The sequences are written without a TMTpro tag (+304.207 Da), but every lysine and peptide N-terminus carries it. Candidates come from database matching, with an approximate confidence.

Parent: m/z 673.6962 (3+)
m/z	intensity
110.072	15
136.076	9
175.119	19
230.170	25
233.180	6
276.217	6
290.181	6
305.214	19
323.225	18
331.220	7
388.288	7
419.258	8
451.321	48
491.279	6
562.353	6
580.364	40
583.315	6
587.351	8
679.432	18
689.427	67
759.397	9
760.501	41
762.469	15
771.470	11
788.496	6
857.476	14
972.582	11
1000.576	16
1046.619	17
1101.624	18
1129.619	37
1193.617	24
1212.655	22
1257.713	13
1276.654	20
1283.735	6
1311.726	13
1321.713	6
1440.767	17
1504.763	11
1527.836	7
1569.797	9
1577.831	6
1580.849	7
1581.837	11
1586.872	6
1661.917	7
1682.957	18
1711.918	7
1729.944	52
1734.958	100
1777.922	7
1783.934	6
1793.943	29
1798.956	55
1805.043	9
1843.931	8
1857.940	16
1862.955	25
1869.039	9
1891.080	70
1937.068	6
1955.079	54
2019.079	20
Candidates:
  RLDVM[+15.9949]EEM[+15.9949]VEK	0.99
Modifications: oxidation on M5 and oxidation on M8
Theoretical neutral mass: 2018.0673 Da
Explained intensity: 33%
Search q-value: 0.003
Protein match: Placenta-specific protein 9 (PLAC9, Q5JTB6)
Neutral mass: 2018.067 Da
Residues whose order the peaks leave open: R1-D3, M5-E7
Peak assignments:
305.21,tag ion
451.32,y1
562.35,y2-H2O
580.36,y2
679.43,y3
689.43,b3
760.50,a4
762.47,y4-CH4SO
771.47,b4-NH3
788.50,b4
1000.58,b6-CH4SO
1129.62,b7-CH4SO
1193.62,b7
1276.65,b8-CH4SO
1504.76,b10-CH4SO
2019.08,precursor

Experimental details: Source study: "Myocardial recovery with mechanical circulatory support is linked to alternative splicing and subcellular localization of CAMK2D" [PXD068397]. Sample origin: Homo sapiens. Proteolytic enzyme: trypsin. Note that the instrument was Q Exactive HF-X. The software merged each recognised isotope cluster into one peak at charge 1.